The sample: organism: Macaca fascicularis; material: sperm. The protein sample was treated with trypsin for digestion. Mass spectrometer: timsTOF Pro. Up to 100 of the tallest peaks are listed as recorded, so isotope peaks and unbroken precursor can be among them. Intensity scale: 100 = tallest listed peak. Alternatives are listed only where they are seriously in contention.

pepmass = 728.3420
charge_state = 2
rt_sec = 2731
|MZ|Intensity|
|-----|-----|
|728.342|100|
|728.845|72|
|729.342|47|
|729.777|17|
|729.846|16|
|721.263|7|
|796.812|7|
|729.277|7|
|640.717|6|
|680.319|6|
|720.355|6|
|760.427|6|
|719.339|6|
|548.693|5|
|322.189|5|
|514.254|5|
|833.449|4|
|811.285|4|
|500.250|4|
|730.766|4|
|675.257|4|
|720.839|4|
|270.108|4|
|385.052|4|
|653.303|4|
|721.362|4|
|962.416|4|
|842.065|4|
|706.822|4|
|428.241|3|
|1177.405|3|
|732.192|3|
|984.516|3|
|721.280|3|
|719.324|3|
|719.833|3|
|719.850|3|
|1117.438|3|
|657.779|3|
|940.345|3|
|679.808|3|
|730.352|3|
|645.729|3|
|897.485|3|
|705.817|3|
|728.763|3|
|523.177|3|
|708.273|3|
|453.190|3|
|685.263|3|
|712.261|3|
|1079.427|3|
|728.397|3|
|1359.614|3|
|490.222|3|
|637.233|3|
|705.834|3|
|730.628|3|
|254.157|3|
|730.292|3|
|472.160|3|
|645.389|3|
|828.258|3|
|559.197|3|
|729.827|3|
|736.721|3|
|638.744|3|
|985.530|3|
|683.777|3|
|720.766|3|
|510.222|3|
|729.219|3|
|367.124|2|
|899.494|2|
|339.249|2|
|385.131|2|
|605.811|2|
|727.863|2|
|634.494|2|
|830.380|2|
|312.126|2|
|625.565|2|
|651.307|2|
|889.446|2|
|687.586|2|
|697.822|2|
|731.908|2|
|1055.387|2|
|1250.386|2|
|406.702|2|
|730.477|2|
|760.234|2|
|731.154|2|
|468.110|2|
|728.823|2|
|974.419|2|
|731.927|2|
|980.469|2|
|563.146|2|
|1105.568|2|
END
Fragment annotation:
760.427,y6+
897.485,y7+ +H
984.516,y8+ +S
651.307,y11++ +DDS
679.808,y12++ +G
270.108,b3+ +PGD
385.131,b4+ +D
472.160,b5+ +S
559.197,b6+ +S
811.285,b8+ +HD
1055.387,b10+ +LM
367.124,b4-H2O+
719.339,p-H2O++
728.342,p++
Assignment: PGDDSSHDLMLLR
Reliability: 0.80
Other candidates: -
Neutral mass: 1454.669 Da